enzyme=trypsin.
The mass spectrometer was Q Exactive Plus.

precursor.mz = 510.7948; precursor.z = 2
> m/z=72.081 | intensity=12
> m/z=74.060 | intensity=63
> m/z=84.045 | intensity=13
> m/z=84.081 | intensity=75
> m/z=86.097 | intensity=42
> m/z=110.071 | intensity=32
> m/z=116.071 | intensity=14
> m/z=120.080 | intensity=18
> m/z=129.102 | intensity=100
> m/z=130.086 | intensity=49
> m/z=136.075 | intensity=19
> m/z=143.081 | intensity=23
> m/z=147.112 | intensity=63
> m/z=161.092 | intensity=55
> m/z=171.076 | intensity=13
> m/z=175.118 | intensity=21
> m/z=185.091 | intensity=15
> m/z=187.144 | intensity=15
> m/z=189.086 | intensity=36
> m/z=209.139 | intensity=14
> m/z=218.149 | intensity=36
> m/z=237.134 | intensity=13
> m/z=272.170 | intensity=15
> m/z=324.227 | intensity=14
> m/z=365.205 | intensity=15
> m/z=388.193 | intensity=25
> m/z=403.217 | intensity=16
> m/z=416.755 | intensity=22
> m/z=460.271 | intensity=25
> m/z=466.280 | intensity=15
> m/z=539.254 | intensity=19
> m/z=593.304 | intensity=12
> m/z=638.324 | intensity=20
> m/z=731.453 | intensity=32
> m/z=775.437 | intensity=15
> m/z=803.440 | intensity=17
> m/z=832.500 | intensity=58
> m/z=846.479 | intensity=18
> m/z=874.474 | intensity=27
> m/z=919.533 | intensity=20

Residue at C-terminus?
The residue is lysine (K).

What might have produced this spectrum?
TSTFRPIAK
Confidence: 0.99

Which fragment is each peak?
{"a1": 74.06, "imm K-NH3": 84.08, "imm L/I": 86.10, "imm F": 120.08, "y1-H2O": 129.10, "y1-NH3": 130.09, "y1": 147.11, "a2": 161.09, "b2-H2O": 171.08, "b2": 189.09, "y2": 218.15, "y7++": 416.76, "y8++": 460.27, "b5": 593.30, "y6": 731.45, "b7": 803.44, "y7": 832.50, "a8": 846.48, "b8": 874.47, "y8": 919.53}

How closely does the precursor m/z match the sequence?
The expected m/z is 510.7955, making the error -1.3 ppm.

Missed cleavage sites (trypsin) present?
Zero missed sites.

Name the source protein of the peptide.
Plakophilin-3 (Pkp3, Q9QY23), residues 103 to 111.